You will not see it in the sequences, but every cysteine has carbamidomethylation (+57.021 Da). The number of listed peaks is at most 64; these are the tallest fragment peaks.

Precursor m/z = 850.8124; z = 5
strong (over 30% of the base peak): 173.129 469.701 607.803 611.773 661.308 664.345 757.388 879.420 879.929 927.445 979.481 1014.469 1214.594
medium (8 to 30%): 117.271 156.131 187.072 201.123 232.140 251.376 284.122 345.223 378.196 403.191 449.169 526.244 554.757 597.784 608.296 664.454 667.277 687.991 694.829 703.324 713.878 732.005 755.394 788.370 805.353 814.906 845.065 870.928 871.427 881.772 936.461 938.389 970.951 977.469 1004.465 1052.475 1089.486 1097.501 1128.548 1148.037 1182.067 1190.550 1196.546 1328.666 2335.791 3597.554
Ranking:
* DEERHVGDLGNVTADKDGVADVSIEDSVISLSGDHCIIGR (very high)
Modified residues: only the fixed ones
Elemental formula: C175H285N53O68S
Precursor mass error: +1.5 ppm
Bond coverage: 21 of 39
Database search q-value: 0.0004
Neutral mass: 4249.026 Da
Residues whose order the peaks leave open: D1-H5, V6-D8, T13-V19, A20-D21, S30-L31, G33-D34, H35-I37, G39-R40
Fragment assignments:
- 232.140: y2
- 345.223: y3
- 755.394: y6
- 378.196: y6++
- 927.445: y8
- 1014.469: y9
- 1214.594: y11
- 607.803: y11++
- 664.345: y12++
- 713.878: y13++
- 757.388: y14++
- 814.906: y15++
- 879.420: y16++
- 979.481: y18++
- 667.277: b5
- 938.389: b8
- 469.701: b8++
- 526.244: b9++
- 554.757: b10++
- 611.773: b11++
- 661.308: b12++
- 1004.465: b19++
- 1097.501: b21++
- 732.005: b21+++
- 1190.550: b23++
- 805.353: b7-H2O
- 703.324: b13-NH3++
- 173.129: int. VT-CO
- 187.072: int. AD
- 201.123: int. VT
- 879.929: y16++ isotope

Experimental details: Biological source: Homo sapiens. Sample conditions: run type: fraction series; material: kidney cortex biopsy, pooled; fraction: gel slice 21. The proteins underwent trypsin digestion. Mass spectrometer used: Q Exactive HF.